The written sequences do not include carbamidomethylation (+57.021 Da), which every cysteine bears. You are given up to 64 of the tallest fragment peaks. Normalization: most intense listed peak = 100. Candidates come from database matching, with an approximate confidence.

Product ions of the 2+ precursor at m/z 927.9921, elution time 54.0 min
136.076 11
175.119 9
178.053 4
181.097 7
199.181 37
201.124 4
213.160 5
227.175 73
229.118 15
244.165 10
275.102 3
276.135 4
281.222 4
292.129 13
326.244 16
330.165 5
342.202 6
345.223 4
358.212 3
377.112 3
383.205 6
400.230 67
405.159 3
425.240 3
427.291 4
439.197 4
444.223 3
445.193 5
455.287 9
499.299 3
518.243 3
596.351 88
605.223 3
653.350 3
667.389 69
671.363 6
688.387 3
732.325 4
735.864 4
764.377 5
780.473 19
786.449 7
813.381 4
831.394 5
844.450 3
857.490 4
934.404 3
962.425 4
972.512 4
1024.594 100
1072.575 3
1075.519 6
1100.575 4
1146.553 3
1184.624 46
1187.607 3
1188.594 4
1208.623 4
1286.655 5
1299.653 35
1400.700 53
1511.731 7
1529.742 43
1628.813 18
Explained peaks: 175.119 (y1 +R), 400.230 (y3 +PQ), 499.299 (y4 +V), 596.351 (y5 +P), 667.389 (y6 +A), 780.473 (y7 +L), 1024.594 (y9 +PF), 1184.624 (y10 +C), 1299.653 (y11 +D), 1400.700 (y12 +T), 1529.742 (y13 +E), 1628.813 (y14 +V), 227.175 (b2 +LL), 326.244 (b3 +V), 455.287 (b4 +E), 671.363 (b6 +TD), 831.394 (b7 +C), 1075.519 (b9 +PF), 1188.594 (b10 +L), 383.205 (y3-NH3), 1511.731 (y13-H2O), 653.350 (b6-H2O), 813.381 (b7-H2O), 199.181 (a2), 427.291 (a4), 201.124 (VE-CO internal), 213.160 (LV internal), 229.118 (VE internal), 330.165 (VET internal), 342.202 (LVE internal), 358.212 (PFL internal), 377.112 (TDC internal), 405.159 (CPF internal), 445.193 (VETD internal), 518.243 (CPFL internal)
Call: LLVETDCPFLAPVPQR
Estimated probability: 99%
Lower-ranked matches: none close
PTMs: only the fixed ones
Formula: C84H135N21O24S
Share of listed intensity explained: 85%
Cleavages seen: 12 of 15
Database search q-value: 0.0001
Source protein: D-aminoacyl-tRNA deacylase (dtd3, P73335)
Observed mass: 1853.970 Da
Residues the ladder does not order: P8-F9, P14-Q15

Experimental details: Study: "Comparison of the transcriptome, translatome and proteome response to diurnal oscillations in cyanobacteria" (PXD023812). The biological material was derived from Synechocystis sp. PCC 6803 substr. GT-I. Sample conditions: strain: PCC 6803 substrain GT-I; material: cells; medium: BG-11; setting: turbidostat photobioreactor, artificial day-night light regime, 7% CO2. Proteolysis was carried out with trypsin. Instrument: Q Exactive HF (fragmentation by HCD).